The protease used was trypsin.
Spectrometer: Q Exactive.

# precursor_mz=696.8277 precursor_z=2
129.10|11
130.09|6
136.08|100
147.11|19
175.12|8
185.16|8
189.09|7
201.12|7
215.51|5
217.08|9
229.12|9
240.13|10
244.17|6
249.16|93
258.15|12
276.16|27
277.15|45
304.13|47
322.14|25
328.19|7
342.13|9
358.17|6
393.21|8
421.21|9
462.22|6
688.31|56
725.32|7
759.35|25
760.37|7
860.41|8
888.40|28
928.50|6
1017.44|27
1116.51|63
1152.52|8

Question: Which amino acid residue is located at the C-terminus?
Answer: Lysine [K].

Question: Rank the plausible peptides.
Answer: YIVEEAPEDAEK - very strong

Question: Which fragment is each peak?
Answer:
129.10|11 [y1-H2O]
130.09|6 [y1-NH3]
136.08|100 [Y immonium]
147.11|19 [y1]
175.12|8 [n/a]
185.16|8 [n/a]
189.09|7 [n/a]
201.12|7 [int(VE-CO)]
215.51|5 [n/a]
217.08|9 [n/a]
229.12|9 [int(VE)]
240.13|10 [n/a]
244.17|6 [n/a]
249.16|93 [a2]
258.15|12 [y2-H2O]
276.16|27 [y2]
277.15|45 [b2]
304.13|47 [n/a]
322.14|25 [n/a]
328.19|7 [n/a]
342.13|9 [int(PED)]
358.17|6 [n/a]
393.21|8 [n/a]
421.21|9 [n/a]
462.22|6 [y4]
688.31|56 [y6]
725.32|7 [n/a]
759.35|25 [y7]
760.37|7 [n/a]
860.41|8 [n/a]
888.40|28 [y8]
928.50|6 [n/a]
1017.44|27 [y9]
1116.51|63 [y10]
1152.52|8 [n/a]

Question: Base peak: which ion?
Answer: For m/z 136.08, the assignment is Y immonium: the immonium ion of tyrosine.

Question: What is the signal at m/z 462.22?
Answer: m/z 462.22 = y4; the last 4 residues (DAEK), charge 1+.

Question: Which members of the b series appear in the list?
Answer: b2.